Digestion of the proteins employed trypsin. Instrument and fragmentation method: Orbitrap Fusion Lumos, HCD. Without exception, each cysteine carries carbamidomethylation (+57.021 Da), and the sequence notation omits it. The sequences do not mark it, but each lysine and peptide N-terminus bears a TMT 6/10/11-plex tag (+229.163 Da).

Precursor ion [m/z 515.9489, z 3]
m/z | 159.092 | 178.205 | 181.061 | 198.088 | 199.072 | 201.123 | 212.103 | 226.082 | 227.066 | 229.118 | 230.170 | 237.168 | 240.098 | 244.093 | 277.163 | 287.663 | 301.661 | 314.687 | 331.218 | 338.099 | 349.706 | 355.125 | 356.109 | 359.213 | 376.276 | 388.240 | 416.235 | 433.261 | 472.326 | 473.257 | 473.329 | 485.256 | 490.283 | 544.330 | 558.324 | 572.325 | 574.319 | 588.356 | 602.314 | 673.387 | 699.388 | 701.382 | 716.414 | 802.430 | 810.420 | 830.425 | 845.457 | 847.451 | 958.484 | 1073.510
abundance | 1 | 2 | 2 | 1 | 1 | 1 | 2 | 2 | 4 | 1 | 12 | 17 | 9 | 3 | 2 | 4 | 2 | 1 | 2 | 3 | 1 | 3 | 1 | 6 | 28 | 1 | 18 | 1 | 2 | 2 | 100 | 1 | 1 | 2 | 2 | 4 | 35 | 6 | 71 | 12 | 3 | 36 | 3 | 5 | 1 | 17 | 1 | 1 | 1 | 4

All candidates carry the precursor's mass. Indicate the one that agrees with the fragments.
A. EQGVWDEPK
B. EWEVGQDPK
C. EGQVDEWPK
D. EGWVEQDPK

EGWVEQDPK, option D. Matched b and y ions: 5 for A, 9 for B, 6 for C and 13 for D.

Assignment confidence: almost certain, 99%
Fragment assignments:
  376.276 y1
  473.329 y2
  237.168 y2++
  588.356 y3
  716.414 y4
  845.457 y5
  359.213 b1
  416.235 b2
  602.314 b3
  701.382 b4
  830.425 b5
  958.484 b6
  1073.510 b7
  699.388 y4-NH3
  349.706 y4-H2O++
  331.218 a1
  388.240 a2
  574.319 a3
  673.387 a4
  802.430 a5
  201.123 int(VE-CO)
  229.118 int(VE)
  244.093 int(QD)
  159.092 immonium W
  230.170 intact tag